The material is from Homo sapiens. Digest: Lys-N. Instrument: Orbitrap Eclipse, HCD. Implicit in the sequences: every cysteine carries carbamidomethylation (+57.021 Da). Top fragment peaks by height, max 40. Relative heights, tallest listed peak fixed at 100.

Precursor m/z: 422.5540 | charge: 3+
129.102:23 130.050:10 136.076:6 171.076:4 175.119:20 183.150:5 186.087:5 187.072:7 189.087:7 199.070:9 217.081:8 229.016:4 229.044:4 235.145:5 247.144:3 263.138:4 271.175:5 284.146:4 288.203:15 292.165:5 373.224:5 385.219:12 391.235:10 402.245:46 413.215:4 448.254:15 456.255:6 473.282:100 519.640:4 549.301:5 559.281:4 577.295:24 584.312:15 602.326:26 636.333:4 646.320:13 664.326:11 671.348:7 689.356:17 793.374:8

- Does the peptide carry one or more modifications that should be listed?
  Nope.

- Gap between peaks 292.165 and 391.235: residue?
  The distance between the peaks is 99.070, which fits the residue mass of valine (V), 99.068.

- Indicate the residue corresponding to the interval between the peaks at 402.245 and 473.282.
  A residue mass of 71.037, that of alanine (A), matches the observed gap of 71.037.

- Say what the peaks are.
  136.076 (Y immonium); 175.119 (y1); 186.087 (int(AN)); 187.072 (int(GE)); 189.087 (int(ES-CO)); 199.070 (int(ES-H2O)); 217.081 (int(ES)); 235.145 (int(YV-CO)); 263.138 (int(YV)); 271.175 (y2-NH3); 288.203 (y2); 292.165 (b2); 373.224 (b3-H2O); 385.219 (y3-NH3); 391.235 (b3); 402.245 (y3); 448.254 (b4); 456.255 (y4-NH3); 473.282 (y4); 549.301 (a5); 559.281 (b5-H2O); 577.295 (b5); 584.312 (y5-H2O); 602.326 (y5); 636.333 (a6); 646.320 (b6-H2O); 664.326 (b6); 671.348 (y6-H2O); 689.356 (y6); 793.374 (b7)

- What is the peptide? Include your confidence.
  - KYVGESEANIR (confidence 99%)

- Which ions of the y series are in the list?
  y1, y2, y3, y4, y5 and y6.

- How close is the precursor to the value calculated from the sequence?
  Since the calculated m/z is 422.5543, the error works out to -0.8 ppm.